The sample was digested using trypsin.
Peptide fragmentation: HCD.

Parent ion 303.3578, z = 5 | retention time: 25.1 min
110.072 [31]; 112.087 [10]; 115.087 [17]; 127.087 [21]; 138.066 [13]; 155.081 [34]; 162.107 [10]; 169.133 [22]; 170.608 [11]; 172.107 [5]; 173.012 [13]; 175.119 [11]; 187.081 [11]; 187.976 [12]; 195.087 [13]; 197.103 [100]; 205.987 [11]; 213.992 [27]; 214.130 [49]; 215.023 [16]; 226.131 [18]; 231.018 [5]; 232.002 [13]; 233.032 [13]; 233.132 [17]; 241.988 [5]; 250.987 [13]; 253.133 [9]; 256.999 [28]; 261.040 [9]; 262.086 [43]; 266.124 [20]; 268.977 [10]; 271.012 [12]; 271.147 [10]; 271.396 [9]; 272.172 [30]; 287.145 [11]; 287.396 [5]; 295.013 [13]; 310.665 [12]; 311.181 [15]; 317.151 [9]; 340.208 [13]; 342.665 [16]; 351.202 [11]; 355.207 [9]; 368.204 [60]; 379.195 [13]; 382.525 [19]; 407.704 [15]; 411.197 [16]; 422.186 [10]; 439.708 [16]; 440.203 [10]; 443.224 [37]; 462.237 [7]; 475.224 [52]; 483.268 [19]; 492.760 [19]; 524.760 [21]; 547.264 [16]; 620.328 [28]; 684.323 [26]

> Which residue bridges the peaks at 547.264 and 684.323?
With a residue mass of 137.059, histidine (H) matches the gap of 137.059.

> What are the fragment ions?
  175.119 y1
  272.172 y2
  547.264 y4
  684.323 y5
  342.665 y5++
  411.197 y6++
  439.708 y7++
  475.224 y8++
  317.151 y8+++
  524.760 y9++
  382.525 y10+++
  214.130 b2
  311.181 b3
  368.204 b4
  233.132 b5++
  355.207 y3-CH4SO
  483.268 y4-CH4SO
  620.328 y5-CH4SO
  310.665 y5-CH4SO++
  379.195 y6-CH4SO++
  407.704 y7-CH4SO++
  443.224 y8-CH4SO++
  492.760 y9-CH4SO++
  197.103 b2-NH3
  340.208 a4
  127.087 int PG-CO
  155.081 int PG
  195.087 int GH
  266.124 int HQ
  351.202 int PGPV
  110.072 imm(H)
  112.087 imm(R-NH3)

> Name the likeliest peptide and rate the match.
1. GRPGPVAGHHQM[+15.9949]PR (0.99)

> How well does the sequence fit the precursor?
With a calculated m/z of 303.3578, the error comes to -0.1 ppm.

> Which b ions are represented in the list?
b2, b3, b4 and b5.